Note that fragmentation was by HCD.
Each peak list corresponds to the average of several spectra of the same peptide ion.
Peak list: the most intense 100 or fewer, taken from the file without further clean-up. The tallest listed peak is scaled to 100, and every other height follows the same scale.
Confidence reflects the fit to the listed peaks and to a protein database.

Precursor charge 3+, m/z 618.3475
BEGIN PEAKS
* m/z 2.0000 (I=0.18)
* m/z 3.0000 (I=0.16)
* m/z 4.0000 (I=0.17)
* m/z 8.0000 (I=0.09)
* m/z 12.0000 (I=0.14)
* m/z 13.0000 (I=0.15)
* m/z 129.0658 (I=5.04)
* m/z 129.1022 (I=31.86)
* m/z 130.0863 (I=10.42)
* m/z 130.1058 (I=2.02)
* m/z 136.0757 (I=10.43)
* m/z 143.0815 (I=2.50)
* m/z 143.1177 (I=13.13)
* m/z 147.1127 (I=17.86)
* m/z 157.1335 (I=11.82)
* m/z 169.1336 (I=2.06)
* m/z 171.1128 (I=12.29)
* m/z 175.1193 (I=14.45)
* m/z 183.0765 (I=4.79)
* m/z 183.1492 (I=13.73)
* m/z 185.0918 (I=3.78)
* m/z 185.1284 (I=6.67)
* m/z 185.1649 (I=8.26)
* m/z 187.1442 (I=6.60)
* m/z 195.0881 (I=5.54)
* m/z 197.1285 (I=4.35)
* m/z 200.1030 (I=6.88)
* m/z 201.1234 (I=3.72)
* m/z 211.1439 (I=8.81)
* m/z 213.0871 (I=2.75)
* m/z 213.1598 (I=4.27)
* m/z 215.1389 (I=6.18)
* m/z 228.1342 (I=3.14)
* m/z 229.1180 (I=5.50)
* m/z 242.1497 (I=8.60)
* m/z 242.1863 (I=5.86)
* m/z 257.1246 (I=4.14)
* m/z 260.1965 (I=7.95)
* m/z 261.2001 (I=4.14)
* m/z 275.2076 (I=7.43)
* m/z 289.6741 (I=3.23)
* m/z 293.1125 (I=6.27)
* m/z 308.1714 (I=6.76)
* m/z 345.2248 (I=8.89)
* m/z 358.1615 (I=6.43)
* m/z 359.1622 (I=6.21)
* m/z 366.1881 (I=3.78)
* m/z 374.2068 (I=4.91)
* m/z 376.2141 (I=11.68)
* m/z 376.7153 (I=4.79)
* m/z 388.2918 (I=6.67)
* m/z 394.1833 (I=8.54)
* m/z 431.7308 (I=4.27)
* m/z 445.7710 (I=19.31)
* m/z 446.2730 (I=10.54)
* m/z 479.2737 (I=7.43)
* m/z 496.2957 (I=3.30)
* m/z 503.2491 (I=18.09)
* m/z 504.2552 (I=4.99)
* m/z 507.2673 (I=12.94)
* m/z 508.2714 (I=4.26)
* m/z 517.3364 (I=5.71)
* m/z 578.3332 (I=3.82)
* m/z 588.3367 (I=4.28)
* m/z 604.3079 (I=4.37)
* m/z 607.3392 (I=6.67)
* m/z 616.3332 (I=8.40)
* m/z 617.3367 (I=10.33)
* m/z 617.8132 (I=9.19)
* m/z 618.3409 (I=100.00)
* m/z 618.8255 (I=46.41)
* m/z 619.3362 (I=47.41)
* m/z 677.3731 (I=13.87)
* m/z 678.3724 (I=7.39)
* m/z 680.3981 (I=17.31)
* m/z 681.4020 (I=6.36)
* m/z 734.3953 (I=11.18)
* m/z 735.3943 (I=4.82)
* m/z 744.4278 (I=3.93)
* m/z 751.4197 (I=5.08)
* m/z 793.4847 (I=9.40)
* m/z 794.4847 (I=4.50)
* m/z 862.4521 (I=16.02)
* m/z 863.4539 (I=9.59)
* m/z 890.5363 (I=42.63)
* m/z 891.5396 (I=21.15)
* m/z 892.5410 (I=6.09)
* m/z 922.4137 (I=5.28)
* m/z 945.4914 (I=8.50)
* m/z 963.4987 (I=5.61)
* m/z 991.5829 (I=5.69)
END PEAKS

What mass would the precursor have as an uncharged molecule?
A neutral mass of 1852.021 Da follows from (m/z − 1.00728) × 3.

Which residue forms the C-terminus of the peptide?
K, that is, lysine.

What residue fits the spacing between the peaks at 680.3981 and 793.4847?
It works out to 113.0866, which fits leucine or isoleucine (L/I) (residue mass 113.0841).

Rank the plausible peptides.
* AQGHIVAGQTPLYEIKK: 0.99

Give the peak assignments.
- 147.1127: y1
- 275.2076: y2
- 388.2918: y3
- 517.3364: y4
- 680.3981: y5
- 793.4847: y6
- 890.5363: y7
- 445.7710: y7²⁺
- 991.5829: y8
- 496.2957: y8²⁺
- 200.1030: b2
- 257.1246: b3
- 394.1833: b4
- 507.2673: b5
- 677.3731: b7
- 734.3953: b8
- 862.4521: b9
- 431.7308: b9²⁺
- 963.4987: b10
- 129.1022: y1-H2O
- 130.0863: y1-NH3
- 183.0765: b2-NH3
- 945.4914: b10-H2O
- 366.1881: a4
- 479.2737: a5
- 618.3409: p³⁺
- 129.0658: internal-AG
- 143.1177: internal-VA-CO
- 171.1128: internal-VA
- 183.1492: internal-PL-CO
- 185.1649: internal-IV-CO
- 195.0881: internal-GH
- 211.1439: internal-PL
- 213.1598: internal-IV
- 228.1342: internal-VAG
- 242.1863: internal-IK
- 293.1125: internal-YE
- 308.1714: internal-GHI
- 374.2068: internal-PLY
- 503.2491: internal-PLYE
- 616.3332: internal-PLYEI
- 744.4278: internal-PLYEIK
- 136.0757: imm Y
- 130.1058: y1-H2O M+1
- 446.2730: y7²⁺ M+1
- 504.2552: internal-PLYE M+1
- 508.2714: b5 M+1
- 678.3724: b7 M+1
- 681.4020: y5 M+1
- 735.3943: b8 M+1
- 794.4847: y6 M+1
- 863.4539: b9 M+1
- 891.5396: y7 M+1
- 892.5410: y7 M+2

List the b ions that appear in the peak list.
b2, b3, b4, b5, b7, b8, b9 and b10.